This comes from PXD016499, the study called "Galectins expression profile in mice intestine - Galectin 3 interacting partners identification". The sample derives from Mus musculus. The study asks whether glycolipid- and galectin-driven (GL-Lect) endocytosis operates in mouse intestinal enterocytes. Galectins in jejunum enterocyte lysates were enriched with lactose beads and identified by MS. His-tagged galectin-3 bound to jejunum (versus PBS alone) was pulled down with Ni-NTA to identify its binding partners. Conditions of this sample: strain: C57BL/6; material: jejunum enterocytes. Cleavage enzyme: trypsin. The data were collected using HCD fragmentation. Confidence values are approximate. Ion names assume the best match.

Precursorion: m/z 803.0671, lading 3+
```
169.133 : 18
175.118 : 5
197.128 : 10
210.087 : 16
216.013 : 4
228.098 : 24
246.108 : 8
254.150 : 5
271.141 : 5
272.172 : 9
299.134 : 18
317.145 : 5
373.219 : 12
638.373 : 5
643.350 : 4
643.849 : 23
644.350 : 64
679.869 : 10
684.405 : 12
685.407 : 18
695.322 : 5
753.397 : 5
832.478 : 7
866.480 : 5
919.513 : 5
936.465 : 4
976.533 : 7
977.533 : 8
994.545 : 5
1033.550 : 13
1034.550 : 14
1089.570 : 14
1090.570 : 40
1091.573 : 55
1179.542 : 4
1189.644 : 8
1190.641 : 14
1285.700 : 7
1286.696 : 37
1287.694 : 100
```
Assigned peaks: {"y1 +R": 175.12, "y5": 638.37, "y6 +D": 753.40, "y7 +L": 866.48, "y8 +Q": 994.55, "b8": 936.47, "b10 +QD": 1179.54, "y8-H2O": 976.53, "y8-H2O isotope": 977.53}
ID: KSEESYLVQDYAQLDHVQVR (fairly high)
PTMs: none
Chemical formula: C105H163N29O36
Mass error: -0.9 ppm
Explained intensity: 8%
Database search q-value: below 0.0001
From protein: Rho guanine nucleotide exchange factor 16 (Arhgef16, Q3U5C8)
Position in protein: 545-564
Order not fixed by the main ion series: K1-V8, Q9-D10, Y11-A12, H16-V19